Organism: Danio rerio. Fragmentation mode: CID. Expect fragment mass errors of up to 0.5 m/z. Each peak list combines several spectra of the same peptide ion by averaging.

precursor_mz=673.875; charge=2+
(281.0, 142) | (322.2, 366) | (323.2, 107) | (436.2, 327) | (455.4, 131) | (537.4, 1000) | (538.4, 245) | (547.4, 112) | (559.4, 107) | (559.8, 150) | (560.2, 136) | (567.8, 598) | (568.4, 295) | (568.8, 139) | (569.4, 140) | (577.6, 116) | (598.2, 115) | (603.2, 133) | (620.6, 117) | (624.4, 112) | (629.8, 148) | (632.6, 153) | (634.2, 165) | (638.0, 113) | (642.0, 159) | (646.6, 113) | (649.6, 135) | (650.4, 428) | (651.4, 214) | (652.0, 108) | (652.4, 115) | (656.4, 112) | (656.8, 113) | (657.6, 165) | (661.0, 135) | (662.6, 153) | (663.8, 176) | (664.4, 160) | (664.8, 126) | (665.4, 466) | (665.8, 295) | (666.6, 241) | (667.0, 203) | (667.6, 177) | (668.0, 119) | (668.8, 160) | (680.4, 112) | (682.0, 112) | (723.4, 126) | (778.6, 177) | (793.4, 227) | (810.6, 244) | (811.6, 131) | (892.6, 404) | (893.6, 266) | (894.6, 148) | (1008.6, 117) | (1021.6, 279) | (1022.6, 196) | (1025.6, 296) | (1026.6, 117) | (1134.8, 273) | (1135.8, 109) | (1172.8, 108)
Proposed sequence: VLLENQITNFR (99%)
Backbone bonds with an ion: 10 of 10
Fragment matches:
(281.0, 142) <n/a> | (322.2, 366) <y2> | (323.2, 107) <n/a> | (436.2, 327) <y3> | (455.4, 131) <b4> | (537.4, 1000) <y4> | (538.4, 245) <y4 M+1> | (547.4, 112) <n/a> | (559.4, 107) <n/a> | (559.8, 150) <n/a> | (560.2, 136) <n/a> | (567.8, 598) <y9++> | (568.4, 295) <n/a> | (568.8, 139) <n/a> | (569.4, 140) <n/a> | (577.6, 116) <n/a> | (598.2, 115) <n/a> | (603.2, 133) <n/a> | (620.6, 117) <n/a> | (624.4, 112) <y10++> | (629.8, 148) <n/a> | (632.6, 153) <n/a> | (634.2, 165) <n/a> | (638.0, 113) <n/a> | (642.0, 159) <n/a> | (646.6, 113) <n/a> | (649.6, 135) <n/a> | (650.4, 428) <y5> | (651.4, 214) <y5 M+1> | (652.0, 108) <n/a> | (652.4, 115) <n/a> | (656.4, 112) <n/a> | (656.8, 113) <n/a> | (657.6, 165) <n/a> | (661.0, 135) <n/a> | (662.6, 153) <n/a> | (663.8, 176) <n/a> | (664.4, 160) <n/a> | (664.8, 126) <n/a> | (665.4, 466) <n/a> | (665.8, 295) <n/a> | (666.6, 241) <n/a> | (667.0, 203) <n/a> | (667.6, 177) <n/a> | (668.0, 119) <n/a> | (668.8, 160) <n/a> | (680.4, 112) <b6-NH3> | (682.0, 112) <n/a> | (723.4, 126) <n/a> | (778.6, 177) <y6> | (793.4, 227) <n/a> | (810.6, 244) <b7> | (811.6, 131) <b7 M+1> | (892.6, 404) <y7> | (893.6, 266) <n/a> | (894.6, 148) <n/a> | (1008.6, 117) <b9-NH3> | (1021.6, 279) <y8> | (1022.6, 196) <y8 M+1> | (1025.6, 296) <b9> | (1026.6, 117) <b9 M+1> | (1134.8, 273) <y9> | (1135.8, 109) <y9 M+1> | (1172.8, 108) <b10>